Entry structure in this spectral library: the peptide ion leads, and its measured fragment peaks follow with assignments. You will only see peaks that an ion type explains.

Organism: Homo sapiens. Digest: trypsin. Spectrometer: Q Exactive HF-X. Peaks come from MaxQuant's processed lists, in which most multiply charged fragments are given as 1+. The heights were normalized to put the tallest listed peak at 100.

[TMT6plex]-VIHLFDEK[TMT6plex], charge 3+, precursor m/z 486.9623
102.055 2 Imm-E
110.072 82 Imm-H
120.081 21 Imm-F
223.156 2 internal-IH-CO
230.171 44 cleaved tag
235.108 2 internal-FD-CO
251.151 3 internal-IH
263.104 2 internal-FD
301.245 12 a1
329.240 47 b1
376.277 20 y1
414.329 9 a2
442.324 100 b2
505.320 28 y2
551.388 26 a3
579.383 77 b3
602.336 1 y3-H2O
620.347 28 y3
692.467 4 b4
767.416 23 y4
880.501 4 y5
954.564 2 b6
How sure: firm

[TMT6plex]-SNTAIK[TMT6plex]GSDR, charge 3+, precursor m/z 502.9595
112.087 7 Imm-R-NH3
157.109 2 y1-H2O
158.093 5 y1-NH3
175.119 44 y1
230.171 40 cleaved tag
273.120 2 y2-NH3
289.208 3 a1
317.203 5 b1
431.246 4 b2
434.200 4 y4
532.294 6 b3
603.332 9 b4
609.367 3 b8²⁺
617.346 4 internal-K[TMT6plex]GSD
716.417 4 b5
904.546 2 y6
1073.675 8 b6
1130.695 3 b7
1190.671 4 y9
1332.760 19 b9
1506.865 100 precursor
How sure: firm

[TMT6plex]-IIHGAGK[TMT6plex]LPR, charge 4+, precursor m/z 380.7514
110.071 100 Imm-H
112.087 3 Imm-R-NH3
158.093 3 y1-NH3
175.119 10 y1
195.088 3 internal-HG
230.171 43 cleaved tag
255.145 12 y2-NH3
315.260 22 a1
343.255 60 b1
368.230 1 y3-NH3
385.257 2 y3
415.287 3 internal-GK[TMT6plex]
428.344 7 a2
456.339 50 b2
486.325 2 internal-AGK[TMT6plex]
528.372 2 internal-GK[TMT6plex]L
543.346 8 internal-GAGK[TMT6plex]
565.404 6 a3
593.398 12 b3
599.409 1 internal-AGK[TMT6plex]L
650.420 6 b4
721.457 1 b5
778.478 2 b6
799.536 8 y5
870.574 12 y6
927.595 69 y7
1064.654 17 y8
1107.742 2 a7
1135.737 4 b7
1519.987 4 precursor
How sure: firm